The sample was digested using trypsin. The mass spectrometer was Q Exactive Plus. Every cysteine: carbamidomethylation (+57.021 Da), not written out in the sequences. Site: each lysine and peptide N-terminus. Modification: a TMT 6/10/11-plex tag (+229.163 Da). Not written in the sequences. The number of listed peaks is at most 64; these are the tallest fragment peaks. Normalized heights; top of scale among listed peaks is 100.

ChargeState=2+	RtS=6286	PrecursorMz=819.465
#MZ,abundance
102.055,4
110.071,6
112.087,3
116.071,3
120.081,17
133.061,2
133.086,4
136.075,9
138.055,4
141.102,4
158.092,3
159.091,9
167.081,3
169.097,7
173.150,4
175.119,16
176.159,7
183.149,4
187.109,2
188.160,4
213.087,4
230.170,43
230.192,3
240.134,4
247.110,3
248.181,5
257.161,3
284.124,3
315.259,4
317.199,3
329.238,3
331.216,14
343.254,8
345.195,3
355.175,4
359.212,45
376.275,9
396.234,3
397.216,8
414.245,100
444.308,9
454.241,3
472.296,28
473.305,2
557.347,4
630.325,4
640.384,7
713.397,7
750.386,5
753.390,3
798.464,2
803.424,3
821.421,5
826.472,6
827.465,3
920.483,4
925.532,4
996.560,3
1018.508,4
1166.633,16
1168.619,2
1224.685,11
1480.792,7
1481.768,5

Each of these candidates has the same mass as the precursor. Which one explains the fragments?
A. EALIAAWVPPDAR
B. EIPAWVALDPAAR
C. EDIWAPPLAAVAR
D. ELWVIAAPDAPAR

Option B: EIPAWVALDPAAR. Matched b and y fragment ions: 2 for A, 12 for B, 2 for C and 6 for D.

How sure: confident
Fragment annotation: 102.06 Imm-E | 112.09 Imm-R-NH3 | 141.10 int. PA-CO | 158.09 y1-NH3 | 159.09 Imm-W | 169.10 int. PA | 175.12 y1 | 213.09 int. DP | 230.17 tag ion | 240.13 int. PAA | 284.12 int. DPA | 317.20 y3 | 331.22 a1 | 355.18 int. PAW | 359.21 b1 | 396.23 y4-H2O | 397.22 y4-NH3 | 414.25 y4 | 444.31 a2 | 454.24 int. PAWV | 472.30 b2 | 640.38 b4 | 713.40 y7 | 798.46 a5 | 826.47 b5 | 925.53 b6 | 996.56 b7 | 1166.63 y11 | 1224.69 b9